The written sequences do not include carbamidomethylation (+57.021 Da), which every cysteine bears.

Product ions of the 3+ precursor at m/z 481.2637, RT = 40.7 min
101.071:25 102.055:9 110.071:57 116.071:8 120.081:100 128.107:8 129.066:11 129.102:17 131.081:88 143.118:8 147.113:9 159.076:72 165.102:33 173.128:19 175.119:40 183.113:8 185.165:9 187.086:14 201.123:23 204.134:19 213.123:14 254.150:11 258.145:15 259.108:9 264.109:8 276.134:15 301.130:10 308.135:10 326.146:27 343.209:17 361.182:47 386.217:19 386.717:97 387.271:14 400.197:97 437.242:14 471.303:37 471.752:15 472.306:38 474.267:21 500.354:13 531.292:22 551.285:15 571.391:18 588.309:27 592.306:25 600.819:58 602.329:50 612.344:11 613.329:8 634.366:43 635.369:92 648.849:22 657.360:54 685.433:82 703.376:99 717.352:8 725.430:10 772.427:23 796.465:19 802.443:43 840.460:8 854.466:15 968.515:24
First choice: GAIVRDLENLGER, 99%
Elemental formula: C60H104N20O21; Calculated monoisotopic mass: 1440.7685 Da; Matched intensity: 22%; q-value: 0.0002; Protein: Small ribosomal subunit protein bS6m (MRPS6, P82932); Location: 33-45
Marked peaks:
m/z 175.119: y1
m/z 361.182: y3
m/z 474.267: y4
m/z 588.309: y5
m/z 717.352: y6
m/z 551.285: y9^2
m/z 600.819: y10^2
m/z 657.360: y11^2
m/z 129.066: b2
m/z 612.344: b6
m/z 725.430: b7
m/z 854.466: b8
m/z 968.515: b9
m/z 592.306: y10-NH3^2
m/z 648.849: y11-NH3^2
m/z 101.071: a2
m/z 102.055: immonium E

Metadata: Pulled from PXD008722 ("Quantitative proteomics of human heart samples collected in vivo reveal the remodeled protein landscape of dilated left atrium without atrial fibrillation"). Organism of origin: Homo sapiens. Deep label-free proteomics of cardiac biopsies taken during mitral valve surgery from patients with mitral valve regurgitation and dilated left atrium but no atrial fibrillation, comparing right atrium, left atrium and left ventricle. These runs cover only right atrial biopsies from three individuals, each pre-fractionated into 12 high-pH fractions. Sample conditions: material: right atrium biopsy; clinical group: mitral valve regurgitation; fraction: 4. Digestion enzyme: trypsin. Fragmentation by HCD; spectra measured on Q Exactive.